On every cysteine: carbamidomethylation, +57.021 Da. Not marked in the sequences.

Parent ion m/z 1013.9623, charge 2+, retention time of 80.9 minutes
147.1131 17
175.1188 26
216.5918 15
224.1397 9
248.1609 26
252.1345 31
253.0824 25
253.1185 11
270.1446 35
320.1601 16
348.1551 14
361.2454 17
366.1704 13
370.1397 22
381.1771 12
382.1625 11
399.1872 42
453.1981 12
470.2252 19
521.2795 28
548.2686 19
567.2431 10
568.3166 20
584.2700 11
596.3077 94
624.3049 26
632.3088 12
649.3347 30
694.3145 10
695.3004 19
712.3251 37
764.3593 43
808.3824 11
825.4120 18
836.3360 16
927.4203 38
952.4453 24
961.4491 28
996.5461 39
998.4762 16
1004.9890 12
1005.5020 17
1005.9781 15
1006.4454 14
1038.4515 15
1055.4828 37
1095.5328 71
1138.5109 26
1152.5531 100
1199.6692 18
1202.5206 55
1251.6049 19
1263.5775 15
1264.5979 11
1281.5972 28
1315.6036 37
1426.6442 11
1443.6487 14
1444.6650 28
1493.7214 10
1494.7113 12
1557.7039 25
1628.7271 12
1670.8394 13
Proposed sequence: no reliable match
Observed mass: 2025.910 Da

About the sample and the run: This one is from Mus musculus. Recorded for this sample: strain: C57BL/6; material: jejunum enterocytes. Digestion: trypsin. For these spectra the fragmentation method was HCD.